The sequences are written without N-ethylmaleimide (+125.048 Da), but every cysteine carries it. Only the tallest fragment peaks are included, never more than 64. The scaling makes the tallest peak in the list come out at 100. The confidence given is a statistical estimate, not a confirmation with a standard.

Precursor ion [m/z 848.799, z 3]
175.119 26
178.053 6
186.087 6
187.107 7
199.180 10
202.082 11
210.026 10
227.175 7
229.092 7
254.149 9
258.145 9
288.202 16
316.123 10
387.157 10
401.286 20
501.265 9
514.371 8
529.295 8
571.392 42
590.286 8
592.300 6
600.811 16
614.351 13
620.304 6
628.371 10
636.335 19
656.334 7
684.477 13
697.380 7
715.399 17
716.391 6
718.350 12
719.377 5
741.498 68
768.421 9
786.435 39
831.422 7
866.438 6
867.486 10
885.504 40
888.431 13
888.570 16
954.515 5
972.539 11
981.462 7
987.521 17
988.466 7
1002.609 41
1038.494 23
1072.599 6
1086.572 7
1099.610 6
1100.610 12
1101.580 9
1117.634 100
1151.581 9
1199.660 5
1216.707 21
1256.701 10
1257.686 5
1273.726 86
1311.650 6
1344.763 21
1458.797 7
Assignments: 175.119 y1 | 288.202 y2 | 401.286 y3 | 514.371 y4 | 571.392 y5 | 684.477 y6 | 741.498 y7 | 888.570 y8 | 1002.609 y9 | 1117.634 y10 | 1216.707 y11 | 1273.726 y12 | 1344.763 y13 | 1458.797 y14 | 258.145 b3 | 501.265 b5 | 614.351 b6 | 715.399 b7 | 786.435 b8 | 885.504 b9 | 972.539 b10 | 1086.572 b11 | 600.811 b12++ | 636.335 b13++ | 1100.610 y10-NH3 | 1256.701 y12-NH3 | 697.380 b7-H2O | 768.421 b8-H2O | 867.486 b9-H2O | 954.515 b10-H2O | 592.300 b12-NH3++ | 1311.650 b14-NH3 | 656.334 b14-NH3++ | 186.087 NA internal | 187.107 VS internal | 199.180 LL-CO internal | 202.082 SN internal | 227.175 LL internal | 229.092 NN internal | 316.123 SNN internal
Possible peptides:
#1 TGVKDLTAVSNNAGVDNFGLGLLLR, probability 99%
Elemental formula: C111H186N32O36; Calculated monoisotopic mass: 2543.3708 Da; Cleavages seen: 21 of 24; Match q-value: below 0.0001; Protein's organism: Rattus norvegicus

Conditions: The sample was obtained from Rattus norvegicus. Recorded for this sample: material: cardiac mitochondria; treatment: ex vivo ischemia-reperfusion; medium: hyperglycemic Krebs-Henseleit buffer. Peptides were produced with trypsin as the protease. Measurements were performed with Q Exactive HF as the instrument.